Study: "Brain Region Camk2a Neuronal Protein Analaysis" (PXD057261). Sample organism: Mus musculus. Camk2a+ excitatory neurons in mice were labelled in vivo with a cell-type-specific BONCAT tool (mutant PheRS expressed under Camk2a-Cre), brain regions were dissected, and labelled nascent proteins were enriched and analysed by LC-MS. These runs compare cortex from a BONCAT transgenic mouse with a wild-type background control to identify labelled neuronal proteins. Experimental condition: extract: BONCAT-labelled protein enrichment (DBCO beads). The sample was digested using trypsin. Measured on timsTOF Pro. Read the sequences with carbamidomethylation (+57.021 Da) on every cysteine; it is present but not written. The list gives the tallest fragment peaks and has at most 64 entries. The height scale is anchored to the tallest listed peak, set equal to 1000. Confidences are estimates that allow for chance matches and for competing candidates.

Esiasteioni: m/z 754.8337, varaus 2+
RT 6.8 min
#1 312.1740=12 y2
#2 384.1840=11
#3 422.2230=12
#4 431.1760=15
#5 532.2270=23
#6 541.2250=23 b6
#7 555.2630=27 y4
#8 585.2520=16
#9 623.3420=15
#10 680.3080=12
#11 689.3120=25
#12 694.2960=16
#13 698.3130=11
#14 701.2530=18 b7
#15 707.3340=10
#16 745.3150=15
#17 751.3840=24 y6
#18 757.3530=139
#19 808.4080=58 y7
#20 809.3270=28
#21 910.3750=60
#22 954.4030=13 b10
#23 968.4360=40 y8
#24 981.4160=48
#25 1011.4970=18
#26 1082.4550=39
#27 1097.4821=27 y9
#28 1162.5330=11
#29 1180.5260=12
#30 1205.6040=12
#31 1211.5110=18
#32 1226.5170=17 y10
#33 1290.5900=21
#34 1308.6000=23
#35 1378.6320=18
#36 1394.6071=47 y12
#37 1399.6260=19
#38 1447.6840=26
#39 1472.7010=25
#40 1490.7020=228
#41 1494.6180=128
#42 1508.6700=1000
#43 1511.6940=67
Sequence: GGPAEECGPVNEHR (fairly high)
Mods: only the fixed ones | Calculated mass: 1507.6474 Da | Mass error: +3.6 ppm | Share of listed intensity explained: 13% | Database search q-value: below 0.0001 | Protein match: Metabotropic glutamate receptor 2 (Grm2, Q14BI2) | Protein positions: 44-57 | Neutral mass: 1507.653 Da | Residues whose order the peaks leave open: P3-A4, P9-V10, N11-E12, H13-R14